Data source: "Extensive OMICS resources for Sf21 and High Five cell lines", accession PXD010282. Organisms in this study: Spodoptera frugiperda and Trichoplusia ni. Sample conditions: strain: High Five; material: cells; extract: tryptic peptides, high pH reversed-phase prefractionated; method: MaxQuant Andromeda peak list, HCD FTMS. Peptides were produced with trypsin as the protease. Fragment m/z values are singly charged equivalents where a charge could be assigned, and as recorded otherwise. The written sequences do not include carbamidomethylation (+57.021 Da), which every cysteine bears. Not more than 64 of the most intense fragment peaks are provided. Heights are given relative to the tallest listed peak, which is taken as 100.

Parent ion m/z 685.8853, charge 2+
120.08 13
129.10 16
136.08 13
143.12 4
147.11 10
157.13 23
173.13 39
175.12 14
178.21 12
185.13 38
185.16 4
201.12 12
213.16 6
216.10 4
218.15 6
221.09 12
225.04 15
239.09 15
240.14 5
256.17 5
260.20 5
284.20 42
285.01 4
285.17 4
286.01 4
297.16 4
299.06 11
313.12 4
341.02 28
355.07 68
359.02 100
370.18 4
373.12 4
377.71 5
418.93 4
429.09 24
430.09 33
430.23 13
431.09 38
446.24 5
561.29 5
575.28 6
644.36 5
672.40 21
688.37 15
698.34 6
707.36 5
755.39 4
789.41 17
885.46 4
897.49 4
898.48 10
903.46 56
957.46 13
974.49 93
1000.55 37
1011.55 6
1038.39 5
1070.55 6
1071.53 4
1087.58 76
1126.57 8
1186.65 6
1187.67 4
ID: ALVLANTLEAAER [99%]
PTMs: none
Matched intensity: 38%
Bond coverage: 9 of 12
Residues whose order the peaks leave open: A1-L2, A10-E12
Fragment matches: y1 = 175.12, y4 = 446.24, y5 = 575.28, y6 = 688.37, y7 = 789.41, y8 = 903.46, y9 = 974.49, y10 = 1087.58, y11 = 1186.65, b2 = 185.13, b3 = 284.20, y9-NH3 = 957.46, y10-NH3 = 1070.55, a2 = 157.13